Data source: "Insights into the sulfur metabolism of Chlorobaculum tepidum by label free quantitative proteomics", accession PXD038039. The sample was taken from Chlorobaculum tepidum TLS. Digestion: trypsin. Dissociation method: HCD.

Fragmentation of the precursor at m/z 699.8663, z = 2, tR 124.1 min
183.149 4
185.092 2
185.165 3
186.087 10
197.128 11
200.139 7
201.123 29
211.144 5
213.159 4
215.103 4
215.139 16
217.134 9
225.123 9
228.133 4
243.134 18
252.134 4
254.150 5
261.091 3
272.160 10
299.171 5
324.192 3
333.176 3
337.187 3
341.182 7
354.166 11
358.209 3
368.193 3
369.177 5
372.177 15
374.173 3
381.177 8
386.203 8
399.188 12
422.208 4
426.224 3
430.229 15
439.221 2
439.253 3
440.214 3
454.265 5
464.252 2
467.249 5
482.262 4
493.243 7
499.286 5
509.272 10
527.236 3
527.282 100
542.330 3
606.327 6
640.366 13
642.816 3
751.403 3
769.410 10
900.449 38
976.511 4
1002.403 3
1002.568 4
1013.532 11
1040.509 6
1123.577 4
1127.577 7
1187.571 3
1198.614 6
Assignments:
int. LP-CO 183.149
int. AN 186.087
int. NI-CO 200.139
b2+ 201.123
int. LP 211.144
int. EL-CO 215.139
int. EL-H2O 225.123
int. NI 228.133
int. EL 243.134
int. PPG 252.134
b3-H2O+ 254.150
int. ME 261.091
b3+ 272.160
int. LAN 299.171
y3+ 333.176
a4+ 358.209
b4-H2O+ 368.193
b4-NH3+ 369.177
int. IME 374.173
int. PPGE 381.177
b4+ 386.203
y4+ 430.229
b5-NH3+ 482.262
b5+ 499.286
y5-H2O+ 509.272
y5+ 527.282
y6+ 640.366
y7-H2O+ 751.403
y7+ 769.410
y8+ 900.449
y9+ 1013.532
b11+ 1123.577
y10+ 1127.577
y11+ 1198.614
What it could be: {"SLANIMELPPGEK": "99%"}
Molecular formula: C61H103N15O20S
Calculated mass: 1397.7225 Da
Explained intensity: 72%
Bonds covered: 10 of 12
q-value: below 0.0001
Taxon: Chlorobaculum tepidum
Measured neutral mass: 1397.718 Da